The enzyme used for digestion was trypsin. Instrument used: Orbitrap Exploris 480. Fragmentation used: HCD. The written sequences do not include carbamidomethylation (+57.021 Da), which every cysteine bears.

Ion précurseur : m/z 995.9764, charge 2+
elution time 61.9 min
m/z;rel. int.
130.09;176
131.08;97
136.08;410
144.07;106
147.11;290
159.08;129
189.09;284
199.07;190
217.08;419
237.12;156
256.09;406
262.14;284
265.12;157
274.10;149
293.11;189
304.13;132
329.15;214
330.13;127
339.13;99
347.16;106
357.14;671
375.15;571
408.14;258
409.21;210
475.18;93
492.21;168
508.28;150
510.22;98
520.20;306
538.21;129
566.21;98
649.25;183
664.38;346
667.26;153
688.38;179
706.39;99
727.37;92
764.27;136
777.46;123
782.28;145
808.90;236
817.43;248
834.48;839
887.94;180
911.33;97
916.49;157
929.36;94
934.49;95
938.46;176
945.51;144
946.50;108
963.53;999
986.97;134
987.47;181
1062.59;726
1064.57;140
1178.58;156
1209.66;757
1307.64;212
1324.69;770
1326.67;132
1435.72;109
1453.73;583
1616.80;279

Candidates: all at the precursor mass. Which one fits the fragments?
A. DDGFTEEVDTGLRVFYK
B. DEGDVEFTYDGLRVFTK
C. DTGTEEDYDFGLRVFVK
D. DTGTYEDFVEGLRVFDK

D, which is DTGTYEDFVEGLRVFDK. Looking at matched b and y ions, we get 2 for A, 2 for B, 9 for C and 24 for D.

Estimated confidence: almost certain, 99%
Peak annotations:
mz,ion
147.11,y1
262.14,y2
409.21,y3
508.28,y4
664.38,y5
777.46,y6
834.48,y7
963.53,y8
1062.59,y9
1209.66,y10
1324.69,y11
1453.73,y12
727.37,y12²⁺
1616.80,y13
808.90,y13²⁺
887.94,y15²⁺
938.46,y16²⁺
217.08,b2
274.10,b3
375.15,b4
538.21,b5
667.26,b6
782.28,b7
929.36,b8
130.09,y1-NH3
945.51,y8-H2O
946.50,y8-NH3
1435.72,y12-H2O
199.07,b2-H2O
256.09,b3-H2O
357.14,b4-H2O
520.20,b5-H2O
649.25,b6-H2O
764.27,b7-H2O
911.33,b8-H2O
189.09,a2
347.16,a4
510.22,a5
986.97,precursor-H2O²⁺
987.47,precursor-NH3²⁺
131.08,internal TG-CO
159.08,internal TG
237.12,internal TY-CO
265.12,internal TY
293.11,internal YE
408.14,internal YED
136.08,Imm-Y